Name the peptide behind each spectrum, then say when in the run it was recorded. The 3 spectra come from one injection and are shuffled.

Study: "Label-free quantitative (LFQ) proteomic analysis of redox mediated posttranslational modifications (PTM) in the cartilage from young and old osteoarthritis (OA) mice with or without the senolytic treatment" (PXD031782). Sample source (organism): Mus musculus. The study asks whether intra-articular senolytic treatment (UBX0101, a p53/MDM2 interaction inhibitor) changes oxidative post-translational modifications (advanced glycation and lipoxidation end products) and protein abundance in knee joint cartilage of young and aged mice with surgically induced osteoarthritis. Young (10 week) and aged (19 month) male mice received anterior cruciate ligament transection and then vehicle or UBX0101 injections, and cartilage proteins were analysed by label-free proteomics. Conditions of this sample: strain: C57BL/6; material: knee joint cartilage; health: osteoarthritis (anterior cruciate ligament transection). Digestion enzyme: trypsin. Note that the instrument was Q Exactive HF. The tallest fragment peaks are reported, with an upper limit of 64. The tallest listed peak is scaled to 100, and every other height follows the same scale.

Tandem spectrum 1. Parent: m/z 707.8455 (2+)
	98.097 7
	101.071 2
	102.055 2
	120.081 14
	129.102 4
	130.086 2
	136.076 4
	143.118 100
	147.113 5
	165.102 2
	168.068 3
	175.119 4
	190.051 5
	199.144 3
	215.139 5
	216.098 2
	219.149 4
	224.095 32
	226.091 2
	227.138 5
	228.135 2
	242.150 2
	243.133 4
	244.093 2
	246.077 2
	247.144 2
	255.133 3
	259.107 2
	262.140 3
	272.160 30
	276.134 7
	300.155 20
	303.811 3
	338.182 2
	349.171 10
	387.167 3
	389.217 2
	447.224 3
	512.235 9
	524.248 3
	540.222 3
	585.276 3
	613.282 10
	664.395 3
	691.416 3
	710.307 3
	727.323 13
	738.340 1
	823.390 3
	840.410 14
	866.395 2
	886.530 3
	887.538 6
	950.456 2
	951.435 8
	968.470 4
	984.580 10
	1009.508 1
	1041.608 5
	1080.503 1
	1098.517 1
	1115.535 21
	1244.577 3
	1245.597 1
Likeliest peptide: (cam)-IEFQLNTYSDK
How sure: 85%
Assignments:
101.07 → immonium Q
102.06 → immonium E
120.08 → immonium F
129.10 → y(1)-H2O
130.09 → y(1)-NH3
136.08 → immonium Y
143.12 → a(1)
147.11 → y(1)
216.10 → internal-NT
228.14 → internal-LN
242.15 → internal-QL
262.14 → y(2)
272.16 → a(2)
276.13 → internal-FQ
300.16 → b(2)
349.17 → y(3)
389.22 → internal-FQL
447.22 → b(3)
512.24 → y(4)
613.28 → y(5)
727.32 → y(6)
823.39 → y(7)-NH3
840.41 → y(7)
950.46 → y(8)-H2O
951.44 → y(8)-NH3
968.47 → y(8)
1098.52 → y(9)-NH3
1115.54 → y(9)
1244.58 → y(10)
RT (min): 36.4

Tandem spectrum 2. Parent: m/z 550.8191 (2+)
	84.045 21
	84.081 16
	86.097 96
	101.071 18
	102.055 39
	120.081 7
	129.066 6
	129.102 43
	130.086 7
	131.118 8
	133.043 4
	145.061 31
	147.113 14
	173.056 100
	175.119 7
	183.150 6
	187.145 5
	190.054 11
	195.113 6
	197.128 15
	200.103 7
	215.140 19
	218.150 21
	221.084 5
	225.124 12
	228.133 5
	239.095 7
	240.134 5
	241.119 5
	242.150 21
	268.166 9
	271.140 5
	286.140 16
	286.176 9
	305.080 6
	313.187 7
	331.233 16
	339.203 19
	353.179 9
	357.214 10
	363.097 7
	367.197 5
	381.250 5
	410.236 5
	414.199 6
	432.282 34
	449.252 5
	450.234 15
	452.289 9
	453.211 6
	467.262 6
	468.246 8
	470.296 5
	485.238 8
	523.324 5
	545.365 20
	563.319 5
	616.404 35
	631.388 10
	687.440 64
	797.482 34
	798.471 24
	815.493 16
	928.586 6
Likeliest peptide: (carb)-EIQAALTLAK
How sure: 90%
Assignments:
84.05 → immonium E-H2O
84.08 → immonium K-NH3
86.10 → immonium L/I
101.07 → immonium Q
102.06 → immonium E
129.10 → y(1)-H2O
130.09 → y(1)-NH3
145.06 → a(1)
147.11 → y(1)
173.06 → b(1)
187.15 → internal-LT-CO
197.13 → internal-LT-H2O
200.10 → internal-QA
215.14 → internal-LT
218.15 → y(2)
242.15 → internal-IQ
268.17 → internal-ALT-H2O
271.14 → internal-QAA
286.14 → b(2)
286.18 → internal-ALT
313.19 → internal-IQA
331.23 → y(3)
357.21 → internal-AALT
414.20 → b(3)
432.28 → y(4)
485.24 → b(4)
545.37 → y(5)
616.40 → y(6)
687.44 → y(7)
797.48 → y(8)-H2O
798.47 → y(8)-NH3
815.49 → y(8)
928.59 → y(9)
RT (min): 47.5

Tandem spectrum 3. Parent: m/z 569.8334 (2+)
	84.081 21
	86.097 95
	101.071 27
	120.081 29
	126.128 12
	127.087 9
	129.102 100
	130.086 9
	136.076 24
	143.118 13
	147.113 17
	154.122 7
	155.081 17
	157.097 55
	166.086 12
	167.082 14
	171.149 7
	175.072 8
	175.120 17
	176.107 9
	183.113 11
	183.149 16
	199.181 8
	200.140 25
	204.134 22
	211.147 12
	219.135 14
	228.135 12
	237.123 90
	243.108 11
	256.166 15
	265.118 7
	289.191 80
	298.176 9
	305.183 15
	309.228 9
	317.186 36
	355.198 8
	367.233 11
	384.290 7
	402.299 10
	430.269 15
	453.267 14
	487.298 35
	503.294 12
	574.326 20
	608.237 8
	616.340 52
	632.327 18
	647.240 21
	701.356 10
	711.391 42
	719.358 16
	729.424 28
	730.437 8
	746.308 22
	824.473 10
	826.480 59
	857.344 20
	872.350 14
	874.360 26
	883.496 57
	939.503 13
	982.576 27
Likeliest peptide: (carb)-IVGPLEVNVR
How sure: 85%
Assignments:
86.10 → immonium L/I
129.10 → a(1)
157.10 → b(1)
175.12 → y(1)
256.17 → b(2)
367.23 → internal-VGPL
487.30 → y(4)
616.34 → y(5)
729.42 → y(6)
826.48 → y(7)
883.50 → y(8)
982.58 → y(9)
RT (min): 47.4